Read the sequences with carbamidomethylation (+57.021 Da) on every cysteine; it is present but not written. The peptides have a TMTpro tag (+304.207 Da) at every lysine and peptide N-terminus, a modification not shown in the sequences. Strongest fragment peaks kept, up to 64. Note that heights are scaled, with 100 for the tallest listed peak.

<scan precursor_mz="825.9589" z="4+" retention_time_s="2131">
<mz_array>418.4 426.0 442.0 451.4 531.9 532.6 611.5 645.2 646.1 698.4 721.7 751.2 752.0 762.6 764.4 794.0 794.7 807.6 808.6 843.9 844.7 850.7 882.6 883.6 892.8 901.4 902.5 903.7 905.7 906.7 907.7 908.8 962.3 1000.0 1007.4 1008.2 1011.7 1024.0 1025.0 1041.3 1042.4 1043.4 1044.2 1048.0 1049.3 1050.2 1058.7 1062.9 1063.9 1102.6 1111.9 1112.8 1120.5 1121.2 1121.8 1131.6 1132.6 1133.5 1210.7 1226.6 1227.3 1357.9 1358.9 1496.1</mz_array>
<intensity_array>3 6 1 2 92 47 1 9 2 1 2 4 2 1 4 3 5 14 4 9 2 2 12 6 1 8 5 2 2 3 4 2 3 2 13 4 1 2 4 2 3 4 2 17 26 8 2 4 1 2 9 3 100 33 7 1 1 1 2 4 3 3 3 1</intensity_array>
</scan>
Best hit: LKPDPEPDDKNQEPSSCK
Assignment confidence: 99%
Mods: only the fixed ones | Formula: C118[13C]28H238N28[15N]8O46S | Monoisotopic mass: 3299.7814 Da | Mass error: +7.6 ppm | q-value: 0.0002 | Observed mass: 3299.806 Da | Order not fixed by the main ion series: P3-D4, P5-E6, P7-D8, K10-E13, P14-K18
Labelled peaks:
  418.4 b1
  426.0 b2(2+)
  531.9 b4(2+)
  645.2 b6(2+)
  751.2 b8(2+)
  807.6 b13(3+)
  843.9 y9(2+)
  882.6 y5
  883.6 y5 13C
  1007.4 y12(2+)
  1111.9 y14-17(2+)
  1120.5 y14(2+)
  1357.9 a7

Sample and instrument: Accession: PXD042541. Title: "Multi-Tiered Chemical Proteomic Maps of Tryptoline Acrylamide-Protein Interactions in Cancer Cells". Sample origin: Homo sapiens. Sample conditions: strain: Ramos; material: cells. Cleavage enzyme: trypsin. These are CID spectra. Low-resolution MS/MS; allow 0.5 m/z on fragment masses.